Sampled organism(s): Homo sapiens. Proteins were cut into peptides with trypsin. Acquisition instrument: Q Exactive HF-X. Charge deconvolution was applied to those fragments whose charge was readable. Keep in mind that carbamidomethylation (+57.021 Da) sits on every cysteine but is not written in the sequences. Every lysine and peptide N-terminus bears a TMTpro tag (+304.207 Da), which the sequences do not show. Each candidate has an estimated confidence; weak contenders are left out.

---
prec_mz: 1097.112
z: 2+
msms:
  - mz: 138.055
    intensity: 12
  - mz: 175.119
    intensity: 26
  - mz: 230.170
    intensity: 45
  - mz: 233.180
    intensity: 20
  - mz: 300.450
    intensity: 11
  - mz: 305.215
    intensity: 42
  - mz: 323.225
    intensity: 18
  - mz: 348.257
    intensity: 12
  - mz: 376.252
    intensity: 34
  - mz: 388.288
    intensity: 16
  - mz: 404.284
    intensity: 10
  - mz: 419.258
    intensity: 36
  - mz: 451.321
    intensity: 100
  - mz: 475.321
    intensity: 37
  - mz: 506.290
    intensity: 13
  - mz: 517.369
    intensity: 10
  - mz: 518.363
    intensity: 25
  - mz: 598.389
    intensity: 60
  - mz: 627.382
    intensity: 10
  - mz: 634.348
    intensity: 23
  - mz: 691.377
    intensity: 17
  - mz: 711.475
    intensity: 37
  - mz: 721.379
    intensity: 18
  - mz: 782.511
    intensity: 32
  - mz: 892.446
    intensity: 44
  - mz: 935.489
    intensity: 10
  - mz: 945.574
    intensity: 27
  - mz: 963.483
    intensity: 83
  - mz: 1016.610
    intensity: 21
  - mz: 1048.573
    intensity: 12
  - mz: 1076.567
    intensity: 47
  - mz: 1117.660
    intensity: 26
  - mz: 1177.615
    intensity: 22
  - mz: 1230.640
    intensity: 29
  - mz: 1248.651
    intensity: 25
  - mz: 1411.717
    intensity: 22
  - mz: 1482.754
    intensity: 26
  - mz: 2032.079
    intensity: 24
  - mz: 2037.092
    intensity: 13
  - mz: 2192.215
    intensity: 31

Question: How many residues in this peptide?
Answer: Its length is 15 residues.

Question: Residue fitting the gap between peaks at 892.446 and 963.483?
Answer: Here the gap is 71.037, a match for alanine (A) with its residue mass of 71.037.

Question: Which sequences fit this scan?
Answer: NSQSGNALTAYALFK
Assignment confidence: 99%
Other contenders: none

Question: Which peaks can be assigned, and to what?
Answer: 305.215 -> cleaved tag; 419.258 -> b1; 451.321 -> y1; 506.290 -> b2; 598.389 -> y2; 634.348 -> b3; 711.475 -> y3; 721.379 -> b4; 782.511 -> y4; 892.446 -> b6; 935.489 -> a7; 945.574 -> y5; 963.483 -> b7; 1016.610 -> y6; 1048.573 -> a8; 1076.567 -> b8; 1117.660 -> y7; 1177.615 -> b9; 1230.640 -> b10-H2O; 1248.651 -> b10; 1411.717 -> b11; 1482.754 -> b12